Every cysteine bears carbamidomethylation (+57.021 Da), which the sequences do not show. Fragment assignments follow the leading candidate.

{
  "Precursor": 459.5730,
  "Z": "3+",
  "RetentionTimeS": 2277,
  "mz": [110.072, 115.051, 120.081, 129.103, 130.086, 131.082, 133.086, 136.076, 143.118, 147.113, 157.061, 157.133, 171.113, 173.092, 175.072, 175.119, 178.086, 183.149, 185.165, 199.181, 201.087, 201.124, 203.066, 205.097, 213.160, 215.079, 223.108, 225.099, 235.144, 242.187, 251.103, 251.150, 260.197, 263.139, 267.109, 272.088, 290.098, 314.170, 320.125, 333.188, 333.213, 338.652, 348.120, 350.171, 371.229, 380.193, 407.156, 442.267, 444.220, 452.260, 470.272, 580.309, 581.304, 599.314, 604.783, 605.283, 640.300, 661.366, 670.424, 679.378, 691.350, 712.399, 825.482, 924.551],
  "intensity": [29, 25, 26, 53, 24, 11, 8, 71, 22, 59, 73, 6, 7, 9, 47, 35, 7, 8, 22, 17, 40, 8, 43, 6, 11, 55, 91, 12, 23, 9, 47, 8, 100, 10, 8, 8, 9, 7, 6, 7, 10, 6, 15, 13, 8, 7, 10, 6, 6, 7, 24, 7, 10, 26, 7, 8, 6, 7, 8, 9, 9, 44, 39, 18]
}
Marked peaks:
Imm-Y	136.076
y1	147.113
y1-H2O	129.103
a2	175.072
y6	712.399
b2	203.066
y7	825.482
Imm-H	110.072
y5	599.314
y1-NH3	130.086
y4	470.272
y8	924.551
int SYV	350.171
y3	333.213
y5-H2O	581.304
b3	290.098
b3-H2O	272.088
y4-H2O	452.260
int LEH	380.193
Plausible peptides:
1. SDSYVLLEHSVK, probability 0.99
Chemical formula: C61H97N15O21; Precursor mass error: -0.9 ppm; Matched intensity: 39%; Backbone bonds with an ion: 9 of 11; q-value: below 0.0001; From protein: Anaphase-promoting complex subunit 5 (ANAPC5, Q9UJX4); Position in protein: 355-366; Organism: Homo sapiens; Measured neutral mass: 1375.697 Da; Stretches of unproven order: S1-D2, S10-V11

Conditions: Sample conditions: material: SDS-PAGE gel band of immunoprecipitate; treatment: immunoprecipitation with monoclonal antibody; extract: antibody pull-down, in-gel digest. Proteins were digested with trypsin. Fragmentation: HCD.